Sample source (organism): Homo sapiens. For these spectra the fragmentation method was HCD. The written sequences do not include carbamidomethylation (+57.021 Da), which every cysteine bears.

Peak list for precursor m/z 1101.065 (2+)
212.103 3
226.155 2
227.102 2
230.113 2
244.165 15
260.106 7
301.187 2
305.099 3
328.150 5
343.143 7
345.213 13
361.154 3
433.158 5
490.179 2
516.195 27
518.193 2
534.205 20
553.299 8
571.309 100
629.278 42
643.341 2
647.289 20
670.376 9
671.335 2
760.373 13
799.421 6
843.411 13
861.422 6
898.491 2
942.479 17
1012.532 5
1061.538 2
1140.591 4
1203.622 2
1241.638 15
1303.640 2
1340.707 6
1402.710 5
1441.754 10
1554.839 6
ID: [+42.0106]-MMQTLLTVTQNVEVPETPK, 99%
Chemical formula: C95H161N23O32S2; Calculated monoisotopic mass: 2200.1119 Da; Intensity explained: 97%; Bonds covered: 15 of 18; Source protein: Melanoma-associated antigen D2 (MAGED2, Q9UNF1); Precursor neutral mass: 2200.115 Da
Identified fragments:
| m/z | ion |
|---|---|
| 244.17 | y2 |
| 345.21 | y3 |
| 571.31 | y5 |
| 670.38 | y6 |
| 799.42 | y7 |
| 898.49 | y8 |
| 1012.53 | y9 |
| 1140.59 | y10 |
| 1241.64 | y11 |
| 1340.71 | y12 |
| 1441.75 | y13 |
| 1554.84 | y14 |
| 305.10 | b2 |
| 433.16 | b3 |
| 534.21 | b4 |
| 647.29 | b5 |
| 760.37 | b6 |
| 861.42 | b7 |
| 1061.54 | b9 |
| 1303.64 | b11 |
| 1402.71 | b12 |
| 226.16 | y2-18 |
| 553.30 | y5-18 |
| 516.20 | b4-18 |
| 629.28 | b5-18 |
| 843.41 | b7-18 |
| 942.48 | b8-18 |
| 212.10 | int(QT-18) |
| 227.10 | int(PE) |
| 230.11 | int(QT) |
| 260.11 | int(MQ) |
| 328.15 | int(PET) |
| 343.14 | int(MQT-18) |
| 361.15 | int(MQT) |